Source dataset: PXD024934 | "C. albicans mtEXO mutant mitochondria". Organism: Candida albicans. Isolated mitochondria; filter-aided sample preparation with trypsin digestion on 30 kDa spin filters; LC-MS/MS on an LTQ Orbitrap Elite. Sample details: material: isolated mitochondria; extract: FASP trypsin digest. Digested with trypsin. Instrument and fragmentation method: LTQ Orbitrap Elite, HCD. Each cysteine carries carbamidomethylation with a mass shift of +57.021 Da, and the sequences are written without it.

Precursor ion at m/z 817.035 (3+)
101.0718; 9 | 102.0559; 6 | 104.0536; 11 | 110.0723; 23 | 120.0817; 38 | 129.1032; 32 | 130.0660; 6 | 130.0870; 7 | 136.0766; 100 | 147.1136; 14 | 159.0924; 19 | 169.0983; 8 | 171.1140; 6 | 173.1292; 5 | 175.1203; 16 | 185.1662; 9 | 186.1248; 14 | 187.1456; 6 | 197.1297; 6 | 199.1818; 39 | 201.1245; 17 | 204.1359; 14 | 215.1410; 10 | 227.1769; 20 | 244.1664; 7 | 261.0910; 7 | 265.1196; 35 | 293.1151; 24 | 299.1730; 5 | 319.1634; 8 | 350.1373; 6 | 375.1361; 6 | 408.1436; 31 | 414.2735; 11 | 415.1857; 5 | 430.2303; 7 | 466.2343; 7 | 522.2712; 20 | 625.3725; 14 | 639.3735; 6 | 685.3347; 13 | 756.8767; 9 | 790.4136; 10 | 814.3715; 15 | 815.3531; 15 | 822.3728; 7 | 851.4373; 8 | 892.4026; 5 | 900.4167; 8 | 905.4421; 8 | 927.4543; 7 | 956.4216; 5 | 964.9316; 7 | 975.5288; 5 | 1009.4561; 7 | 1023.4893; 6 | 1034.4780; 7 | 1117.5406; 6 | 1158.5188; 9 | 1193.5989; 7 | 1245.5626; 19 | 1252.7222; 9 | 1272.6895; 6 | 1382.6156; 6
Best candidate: YEDIEGVFNHSCAIEYPSYR
Conf.: 0.99
Chemical formula: C109H153N27O36S | Monoisotopic mass: 2448.0692 Da | Explained intensity: 47% | Protein's organism: Candida albicans | Measured neutral mass: 2448.083 Da | Order not shown by the fragments: Y1-E2, G6-V7, F8-N9, C12-A13, P17-Y19
Assignments: immonium E 102.0559, immonium H 110.0723, immonium F 120.0817, immonium Y 136.0766, y1+ 175.1203, a2+ 265.1196, b2+ 293.1151, b3+ 408.1436, DIEG internal 415.1857, y4+ 522.2712, y5+ 685.3347, y6+ 814.3715, y13++ 822.3728, y15++ 900.4167, y7+ 927.4543, y16-NH3++ 956.4216, y16++ 964.9316, y9+ 1158.5188, y10+ 1245.5626, y11+ 1382.6156